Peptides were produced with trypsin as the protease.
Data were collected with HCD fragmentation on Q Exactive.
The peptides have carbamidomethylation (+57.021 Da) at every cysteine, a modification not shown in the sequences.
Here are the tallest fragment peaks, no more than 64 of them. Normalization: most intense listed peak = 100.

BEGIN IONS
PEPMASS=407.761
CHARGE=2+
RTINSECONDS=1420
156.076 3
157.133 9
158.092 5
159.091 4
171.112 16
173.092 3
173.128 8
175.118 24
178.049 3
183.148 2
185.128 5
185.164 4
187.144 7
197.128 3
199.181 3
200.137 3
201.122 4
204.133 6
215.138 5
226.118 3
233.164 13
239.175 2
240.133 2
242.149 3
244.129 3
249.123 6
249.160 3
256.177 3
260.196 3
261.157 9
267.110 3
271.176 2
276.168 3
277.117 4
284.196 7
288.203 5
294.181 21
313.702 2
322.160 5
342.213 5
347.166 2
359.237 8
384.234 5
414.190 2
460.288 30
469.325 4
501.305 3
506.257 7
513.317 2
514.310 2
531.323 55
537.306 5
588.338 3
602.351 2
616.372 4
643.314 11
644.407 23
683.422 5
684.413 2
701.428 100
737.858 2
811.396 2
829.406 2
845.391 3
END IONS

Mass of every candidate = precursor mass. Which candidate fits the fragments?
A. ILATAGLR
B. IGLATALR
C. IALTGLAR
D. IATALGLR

The peptide is IGLATALR (B).

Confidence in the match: 0.99
Fragment annotation:
| m/z | ion |
|---|---|
| 175.12 | y1 |
| 288.20 | y2 |
| 359.24 | y3 |
| 460.29 | y4 |
| 531.32 | y5 |
| 644.41 | y6 |
| 701.43 | y7 |
| 171.11 | b2 |
| 284.20 | b3 |
| 158.09 | y1-NH3 |
| 271.18 | y2-NH3 |
| 342.21 | y3-NH3 |
| 513.32 | y5-H2O |
| 313.70 | y6-H2O²⁺ |
| 683.42 | y7-H2O |
| 157.13 | int LA-CO |
| 173.09 | int AT |
| 185.13 | int LA |
| 226.12 | int ATA-H2O |
| 242.15 | int GLA |
| 244.13 | int ATA |